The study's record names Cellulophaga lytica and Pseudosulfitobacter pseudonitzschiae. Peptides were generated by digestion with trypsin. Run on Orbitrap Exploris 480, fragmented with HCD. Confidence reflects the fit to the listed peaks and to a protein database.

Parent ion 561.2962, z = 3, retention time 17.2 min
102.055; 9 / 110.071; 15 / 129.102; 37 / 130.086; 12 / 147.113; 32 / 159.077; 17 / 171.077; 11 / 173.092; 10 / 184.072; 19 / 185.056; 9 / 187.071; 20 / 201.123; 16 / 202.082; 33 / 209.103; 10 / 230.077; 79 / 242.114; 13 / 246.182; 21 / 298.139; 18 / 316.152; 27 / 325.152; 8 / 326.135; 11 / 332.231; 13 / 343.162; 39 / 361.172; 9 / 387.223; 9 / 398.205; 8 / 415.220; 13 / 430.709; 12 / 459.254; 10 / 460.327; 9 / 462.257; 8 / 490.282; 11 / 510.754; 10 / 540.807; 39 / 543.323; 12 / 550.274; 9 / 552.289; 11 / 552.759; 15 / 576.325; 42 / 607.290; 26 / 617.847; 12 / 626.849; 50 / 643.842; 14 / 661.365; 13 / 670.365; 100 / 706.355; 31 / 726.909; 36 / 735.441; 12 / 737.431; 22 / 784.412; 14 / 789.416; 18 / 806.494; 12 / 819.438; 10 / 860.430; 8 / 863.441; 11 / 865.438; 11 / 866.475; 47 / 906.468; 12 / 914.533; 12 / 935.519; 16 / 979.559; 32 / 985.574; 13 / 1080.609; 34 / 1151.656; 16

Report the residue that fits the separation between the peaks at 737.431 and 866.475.
The step is 129.044; glutamate (E) has residue mass 129.043 and matches it.

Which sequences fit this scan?
NDLSTATLENYKGKK [0.99]

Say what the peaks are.
y1 = 147.113, y3 = 332.231, y4 = 460.327, y6 = 737.431, y7 = 866.475, y8 = 979.559, y8^2+ = 490.282, y9 = 1080.609, y9^2+ = 540.807, y10^2+ = 576.325, y11^2+ = 626.849, y12^2+ = 670.365, y13^2+ = 726.909, b2 = 230.077, b3 = 343.162, y1-18 = 129.102, y1-17 = 130.086, y11-18^2+ = 617.847, y12-18^2+ = 661.365, b3-18 = 325.152, b3-17 = 326.135, a2 = 202.082, internal TA = 173.092, internal LS = 201.123, internal DLS-18 = 298.139, internal DLS = 316.152, internal STAT = 361.172, internal TATL = 387.223, internal ATLE = 415.220, imm(E) = 102.055

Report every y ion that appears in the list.
y1, y3, y4, y6, y7, y8, y9, y10, y11, y12 and y13.

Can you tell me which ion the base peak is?
m/z 670.365 is y12^2+: the last 12 residues (STATLENYKGKK), charge 2+.

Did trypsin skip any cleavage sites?
2, C-terminal to K12 and K14.